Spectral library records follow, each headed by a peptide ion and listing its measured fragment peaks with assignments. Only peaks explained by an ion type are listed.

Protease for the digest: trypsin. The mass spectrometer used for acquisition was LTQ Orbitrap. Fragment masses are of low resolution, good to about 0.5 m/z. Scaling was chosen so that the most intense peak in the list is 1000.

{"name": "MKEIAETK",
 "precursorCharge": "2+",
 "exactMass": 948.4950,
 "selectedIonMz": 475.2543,
 "data": {"818.56": [167, "y7"], "803.45": [23, "b7"], "703.47": [153, "b6 M+1"], "702.37": [379, "b6"], "691.44": [297, "y6 M+1"], "690.37": [1000, "y6"], "685.46": [36, "b6-H2O M+1"], "684.33": [107, "b6-H2O"], "562.45": [69, "y5 M+1"], "561.34": [275, "y5"], "466.25": [155, "prec-H2O++"], "449.22": [23, "y4 M+1"], "448.26": [136, "y4"], "409.78": [96, "y7++"], "390.40": [25, "b3 M+1"], "389.22": [176, "b3"], "260.11": [118, "b2"], "248.25": [240, "y2"], "230.15": [43, "y2-H2O"]}}
Probability: 99%

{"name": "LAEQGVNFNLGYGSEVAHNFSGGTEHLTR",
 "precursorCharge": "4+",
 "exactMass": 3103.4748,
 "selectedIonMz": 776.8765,
 "data": {"1010.10": [286, "y19++"], "974.30": [148, "y27+++"], "957.39": [50, "y9"], "931.36": [573, "y26+++"], "900.11": [167, "y17++"], "888.67": [1000, "y25+++"], "871.12": [32, "y8 M+1"], "870.31": [159, "y8"], "869.57": [256, "y24+++"], "749.46": [394, "y21+++"], "711.54": [88, "y20+++"], "598.12": [91, "b6"], "499.16": [32, "b5"], "442.21": [59, "b4"]}}
Probability: 99%

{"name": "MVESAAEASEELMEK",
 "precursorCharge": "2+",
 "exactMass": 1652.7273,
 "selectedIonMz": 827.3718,
 "data": {"1208.34": [73, "y11 M+1"], "1207.27": [150, "y11"], "1137.32": [437, "y10 M+1"], "1136.26": [1000, "y10"], "1118.30": [62, "y10-H2O"], "1116.31": [53, "b11-H2O"], "1066.37": [231, "y9 M+1"], "1065.30": [731, "y9"], "1006.06": [115, "b10 M+1"], "1005.14": [183, "b10"], "937.19": [254, "y8 M+1"], "936.23": [945, "y8"], "877.29": [82, "b9 M+1"], "876.15": [220, "b9"], "866.26": [365, "y7 M+1"], "865.28": [854, "y7"], "818.21": [296, "prec-H2O++"], "790.12": [221, "b8 M+1"], "789.16": [826, "b8"], "779.37": [127, "y6 M+1"], "778.28": [354, "y6"], "719.13": [167, "b7 M+1"], "718.00": [555, "b7"], "700.07": [179, "b7-H2O"], "650.34": [112, "y5 M+1"], "649.19": [377, "y5"], "590.21": [64, "b6 M+1"], "589.12": [381, "b6"], "570.99": [161, "b6-H2O"], "521.29": [71, "y4 M+1"], "520.14": [374, "y4"], "518.05": [307, "b5"], "502.19": [44, "y4-H2O"], "408.00": [79, "y3 M+1"], "407.12": [609, "y3"], "389.04": [43, "y3-H2O"], "360.12": [67, "b3"], "276.10": [156, "y2"]}}
Probability: 99%

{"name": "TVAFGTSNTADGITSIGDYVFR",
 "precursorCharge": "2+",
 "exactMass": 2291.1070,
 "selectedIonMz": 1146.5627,
 "data": {"1716.56": [43, "y16 M+1"], "1715.49": [40, "y16"], "1709.29": [45, "b18 M+1"], "1708.43": [60, "b18"], "1593.42": [29, "b17"], "1537.35": [190, "b16 M+1"], "1536.31": [319, "b16"], "1515.54": [33, "y14 M+1"], "1514.53": [29, "y14"], "1424.31": [32, "b15 M+1"], "1423.35": [64, "b15"], "1414.53": [40, "y13 M+1"], "1413.45": [89, "y13"], "1343.34": [75, "y12 M+1"], "1342.47": [139, "y12"], "1320.50": [55, "b14-NH3 M+1"], "1319.48": [83, "b14-NH3"], "1318.23": [122, "b14-H2O"], "1236.28": [75, "b13 M+1"], "1235.26": [225, "b13"], "1228.37": [120, "y11 M+1"], "1227.35": [177, "y11"], "1218.18": [101, "b13-H2O M+1"], "1217.20": [210, "b13-H2O"], "1137.40": [36, "prec-H2O++"], "1066.23": [63, "b11 M+1"], "1065.25": [176, "b11"], "1058.34": [259, "y9 M+1"], "1057.28": [502, "y9"], "1046.54": [254, "y20++"], "1011.15": [282, "y19++"], "957.43": [184, "y8 M+1"], "956.33": [237, "y8"], "950.16": [52, "b10"], "932.20": [64, "b10-H2O"], "879.26": [40, "b9"], "870.31": [64, "y7 M+1"], "869.33": [168, "y7"], "861.11": [44, "b9-H2O"], "757.33": [287, "y6 M+1"], "756.29": [1000, "y6"], "699.11": [45, "y5"], "585.33": [39, "y4 M+1"], "584.27": [132, "y4"], "421.14": [70, "y3"]}}
Probability: 99%